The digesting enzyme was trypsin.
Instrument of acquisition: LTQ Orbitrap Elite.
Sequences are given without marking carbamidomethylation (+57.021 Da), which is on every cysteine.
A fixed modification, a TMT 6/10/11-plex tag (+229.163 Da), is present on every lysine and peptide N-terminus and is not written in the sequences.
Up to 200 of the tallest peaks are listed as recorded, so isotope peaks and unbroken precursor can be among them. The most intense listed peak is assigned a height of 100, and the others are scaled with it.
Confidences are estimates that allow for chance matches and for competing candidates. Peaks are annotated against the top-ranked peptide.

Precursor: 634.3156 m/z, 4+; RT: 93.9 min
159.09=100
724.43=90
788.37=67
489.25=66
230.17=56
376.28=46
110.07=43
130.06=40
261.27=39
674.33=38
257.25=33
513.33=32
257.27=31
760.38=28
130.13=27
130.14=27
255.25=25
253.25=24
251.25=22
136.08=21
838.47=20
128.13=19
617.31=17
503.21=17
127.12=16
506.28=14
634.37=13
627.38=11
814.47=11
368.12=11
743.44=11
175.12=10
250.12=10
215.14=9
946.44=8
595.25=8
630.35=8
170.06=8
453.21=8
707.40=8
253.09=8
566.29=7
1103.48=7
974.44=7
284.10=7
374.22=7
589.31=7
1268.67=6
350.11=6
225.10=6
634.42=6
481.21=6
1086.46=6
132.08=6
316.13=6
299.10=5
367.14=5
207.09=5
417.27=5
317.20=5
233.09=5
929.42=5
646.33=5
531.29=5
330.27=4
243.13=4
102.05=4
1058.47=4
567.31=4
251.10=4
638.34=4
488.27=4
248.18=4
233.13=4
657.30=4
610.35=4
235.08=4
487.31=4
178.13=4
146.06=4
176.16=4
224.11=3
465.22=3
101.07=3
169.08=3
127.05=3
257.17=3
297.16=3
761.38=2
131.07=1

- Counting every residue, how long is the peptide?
  Residue count: 18.

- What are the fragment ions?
  376.28 = y1 | 513.33 = y2 | 257.17 = y2 2+ | 627.38 = y3 | 724.43 = y4 | 838.47 = y5 | 488.27 = y6 2+ | 317.20 = b1 | 374.22 = b2 | 489.25 = b3 | 617.31 = b4 | 674.33 = b5 | 788.37 = b6 | 1103.48 = b8 | 610.35 = y3-NH3 | 707.40 = y4-NH3 | 657.30 = b5-NH3 | 1086.46 = b8-NH3 | 589.31 = a4 | 646.33 = a5 | 760.38 = a6 | 215.14 = int. EI-CO | 225.10 = int. DH-CO | 243.13 = int. EI | 253.09 = int. DH | 316.13 = int. WE | 367.14 = int. DHN | 368.12 = int. DDH | 481.21 = int. LDDH | 101.07 = Imm-Q | 102.05 = Imm-E | 110.07 = Imm-H | 159.09 = Imm-W | 230.17 = whole tag | 127.12 = reporter ion | 128.13 = reporter ion | 130.13 = reporter ion | 130.14 = reporter ion | 761.38 = a6 iso1

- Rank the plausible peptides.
  SGDQGNWEILDDHNPNHK
Certainty: 0.99
Alternative assignments: none found

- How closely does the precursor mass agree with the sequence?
  theoretical_mz=634.3161; error=-0.7 ppm.

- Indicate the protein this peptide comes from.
  Insulin-like growth factor 2 receptor (MGAL_10B031949, A0A8B6CYI6), residues 771 to 788 (shared; other genes: 1).